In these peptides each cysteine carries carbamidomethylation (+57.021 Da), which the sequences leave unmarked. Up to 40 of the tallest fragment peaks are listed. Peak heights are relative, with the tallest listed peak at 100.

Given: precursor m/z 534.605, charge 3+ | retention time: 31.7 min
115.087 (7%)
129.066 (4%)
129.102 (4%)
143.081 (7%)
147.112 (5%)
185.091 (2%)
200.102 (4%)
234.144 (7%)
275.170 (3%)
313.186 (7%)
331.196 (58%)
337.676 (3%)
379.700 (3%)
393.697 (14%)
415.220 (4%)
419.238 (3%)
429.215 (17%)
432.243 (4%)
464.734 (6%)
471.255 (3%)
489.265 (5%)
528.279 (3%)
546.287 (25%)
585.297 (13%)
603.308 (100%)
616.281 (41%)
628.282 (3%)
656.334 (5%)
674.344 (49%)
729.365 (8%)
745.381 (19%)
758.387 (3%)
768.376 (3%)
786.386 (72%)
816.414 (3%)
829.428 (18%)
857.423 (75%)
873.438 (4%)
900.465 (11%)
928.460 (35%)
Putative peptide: RTWGDLGAAAGGGTPSK, probability 99%
Modifications: none
Molecular formula: C68H108N22O23
Calculated mass: 1600.7958 Da
Bond coverage: 12 of 16
Source protein: cAMP-dependent protein kinase type II-beta regulatory subunit (PRKAR2B, P31323)
Residues whose order the peaks leave open: R1-D5
Fragment assignments:
115.087 → int AA-CO
129.066 → int GA
129.102 → y(1)-H2O
143.081 → int AA
147.112 → y(1)
185.091 → int PS
200.102 → int GAA
234.144 → y(2)
313.186 → y(3)-H2O
331.196 → y(3)
337.676 → y(8)^2
393.697 → b(7)^2
415.220 → y(4)-NH3
429.215 → b(8)^2
432.243 → y(4)
464.734 → b(9)^2
471.255 → y(5)-H2O
489.265 → y(5)
528.279 → y(6)-H2O
546.287 → y(6)
585.297 → y(7)-H2O
603.308 → y(7)
616.281 → b(5)
656.334 → y(8)-H2O
674.344 → y(8)
729.365 → b(6)
745.381 → y(9)
758.387 → a(7)
768.376 → b(7)-H2O
786.386 → b(7)
816.414 → y(10)
829.428 → a(8)
857.423 → b(8)
873.438 → y(11)
900.465 → a(9)
928.460 → b(9)

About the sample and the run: Species of origin: Homo sapiens. Fragmentation mode: HCD.